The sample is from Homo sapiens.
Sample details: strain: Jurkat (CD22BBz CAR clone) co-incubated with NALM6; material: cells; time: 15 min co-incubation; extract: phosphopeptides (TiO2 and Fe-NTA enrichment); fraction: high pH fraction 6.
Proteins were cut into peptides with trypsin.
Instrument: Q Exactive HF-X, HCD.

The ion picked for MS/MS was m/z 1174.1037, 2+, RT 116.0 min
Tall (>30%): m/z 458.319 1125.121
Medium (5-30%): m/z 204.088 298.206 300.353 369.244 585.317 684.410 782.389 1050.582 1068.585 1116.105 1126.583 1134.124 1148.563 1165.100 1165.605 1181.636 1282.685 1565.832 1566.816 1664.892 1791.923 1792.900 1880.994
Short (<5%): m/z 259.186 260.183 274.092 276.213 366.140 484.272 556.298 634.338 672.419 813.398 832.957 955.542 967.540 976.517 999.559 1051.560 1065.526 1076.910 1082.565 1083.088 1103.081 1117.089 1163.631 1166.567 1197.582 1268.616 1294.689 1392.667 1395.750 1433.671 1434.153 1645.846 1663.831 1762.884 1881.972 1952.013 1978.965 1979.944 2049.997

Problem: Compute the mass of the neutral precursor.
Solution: 2346.193 Da, where the mass equals 2 times (m/z − 1.00728).

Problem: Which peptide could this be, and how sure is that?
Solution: IR[Label:13C(6)]LS[Phospho]PEPWTPETGLVTDAFK[Label:2H(4)]
ID confidence: 0.99

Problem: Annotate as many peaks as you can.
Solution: b2-NH3 = 259.186, b2 = 276.213, y2 = 298.206, y3 = 369.244, b4-H3PO4 = 458.319, y4 = 484.272, b4 = 556.298, y5 = 585.317, b6-H3PO4 = 684.410, b6 = 782.389, b15-H3PO4++ = 832.957, y9 = 955.542, b8-H3PO4 = 967.540, b18-H3PO4++ = 976.517, b8 = 1065.526, b9-H3PO4 = 1068.585, parent-H3PO4++ = 1125.121, b9-H2O = 1148.563, y11-H2O = 1163.631, parent-H2O++ = 1165.100, parent-NH3++ = 1165.605, b9 = 1166.567, y11 = 1181.636, y12 = 1282.685, b11-H3PO4 = 1294.689, b11 = 1392.667, b12-H3PO4 = 1395.750, y14 = 1565.832, b14 = 1663.831, b15-H3PO4 = 1664.892, b15 = 1762.884, y16 = 1791.923, b17-H3PO4 = 1880.994, b18-H3PO4 = 1952.013, b17 = 1978.965, b18 = 2049.997